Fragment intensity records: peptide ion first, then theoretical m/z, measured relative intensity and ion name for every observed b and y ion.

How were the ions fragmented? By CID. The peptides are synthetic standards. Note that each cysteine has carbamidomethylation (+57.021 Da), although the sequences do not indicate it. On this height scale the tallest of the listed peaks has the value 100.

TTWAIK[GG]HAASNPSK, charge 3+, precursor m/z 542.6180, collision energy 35
203.103 8 (b2)
331.198 2 (y3)
389.182 2 (b3)
406.206 6 (y8^2)
445.241 1 (y4)
460.219 3 (b4)
476.754 4 (b7^2)
512.272 4 (b8^2)
527.275 14 (y9^2)
532.273 6 (y5)
583.817 21 (y10^2)
603.310 4 (y6)
619.336 30 (y11^2)
648.328 2 (b11^2)
674.347 3 (y7)
712.376 100 (y12^2)
740.371 2 (b13^2)
762.900 2 (y13^2)

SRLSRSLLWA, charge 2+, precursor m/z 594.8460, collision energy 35
244.140 11 (b2)
276.134 26 (y2)
300.682 19 (b5^2)
344.198 9 (b6^2)
357.224 4 (b3)
400.741 17 (b7^2)
416.737 2 (y7^2)
444.257 6 (b4)
457.283 45 (b8^2)
550.322 100 (b9^2)
551.330 47 (y9^2)
687.390 2 (b6)
745.436 4 (y6)
800.474 4 (b7)
832.468 15 (y7)
913.558 6 (b8)
945.552 47 (y8)

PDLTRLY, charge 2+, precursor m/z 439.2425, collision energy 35
182.081 18 (y1)
213.087 53 (b2)
292.164 10 (b5^2)
295.165 7 (y2)
326.171 16 (b3)
333.203 1 (y5^2)
348.706 32 (b6^2)
427.219 4 (b4)
451.266 13 (y3)
552.314 55 (y4)
583.320 11 (b5)
665.398 100 (y5)
696.404 19 (b6)
780.425 50 (y6)

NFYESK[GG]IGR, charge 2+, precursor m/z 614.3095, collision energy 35
175.119 3 (y1)
232.140 25 (y2)
262.119 24 (b2)
345.224 33 (y3)
425.182 40 (b3)
483.754 32 (y7^2)
527.254 1 (b8^2)
554.225 15 (b4)
557.288 48 (y8^2)
587.362 18 (y4)
641.257 5 (b5)
674.394 48 (y5)
803.437 62 (y6)
883.394 11 (b6)
966.500 100 (y7)
996.479 20 (b7)
1053.500 6 (b8)

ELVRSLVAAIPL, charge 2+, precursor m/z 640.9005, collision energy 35
229.155 40 (y2)
342.239 8 (y3)
399.248 1 (b7^2)
413.276 1 (y4)
470.303 11 (y9^2)
484.313 3 (y5)
498.303 1 (b4)
519.837 2 (y10^2)
526.827 21 (b10^2)
575.353 20 (b11^2)
576.379 18 (y11^2)
583.381 6 (y6)
585.336 3 (b5)
698.420 2 (b6)
797.488 5 (b7)
868.525 3 (b8)
939.599 18 (y9)
1052.646 100 (b10)